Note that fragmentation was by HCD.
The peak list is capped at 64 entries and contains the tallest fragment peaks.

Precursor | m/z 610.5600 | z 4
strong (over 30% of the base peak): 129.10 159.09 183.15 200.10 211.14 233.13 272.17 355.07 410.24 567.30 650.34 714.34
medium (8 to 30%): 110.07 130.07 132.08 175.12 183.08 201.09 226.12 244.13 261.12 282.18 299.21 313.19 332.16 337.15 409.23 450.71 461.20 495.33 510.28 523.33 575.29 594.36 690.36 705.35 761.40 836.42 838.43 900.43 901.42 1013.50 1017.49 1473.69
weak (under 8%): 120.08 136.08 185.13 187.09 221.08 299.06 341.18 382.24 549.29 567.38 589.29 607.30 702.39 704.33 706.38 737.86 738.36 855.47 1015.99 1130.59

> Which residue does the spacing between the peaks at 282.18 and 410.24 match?
Here the gap is 128.06, a match for glutamine (Q) with its residue mass of 128.06.

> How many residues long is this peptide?
It has 21 residues.

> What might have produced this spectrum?
PLAQIAEDKPYAELWM[Oxidation]GTHPR
Posterior probability: 0.99
Next best: none

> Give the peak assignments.
y5 567.30
a2 183.15
y2 272.17
immonium W 159.09
y6-CH4SO 650.34
b4 410.24
b2 211.14
y6 714.34
int(AQ) 200.10
int(PY-CO) 233.13
y7-CH4SO 836.42
y3 409.23
b3 282.18
b5 523.33
int(PY) 261.12
int(PYAE) 461.20
b14-H2O(2+) 761.40
y1 175.12
b8 838.43
int(LAQ) 313.19
b13-NH3(2+) 705.35
int(DK) 244.13
int(PYA) 332.16
y12 1473.69
int(AE-H2O) 183.08
immonium H 110.07
b6 594.36
y4 510.28
int(AE) 201.09
y7(2+) 450.71
a5 495.33
y8 1013.50
immonium Y 136.08
int(LA) 185.13
b18(2+) 1015.99
a4 382.24
b7-NH3 706.38
y5-H2O 549.29
int(DKP) 341.18
y10(2+) 607.30

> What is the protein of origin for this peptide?
Mannose-6-phosphate isomerase (MPI, P34949), residues 36 to 56.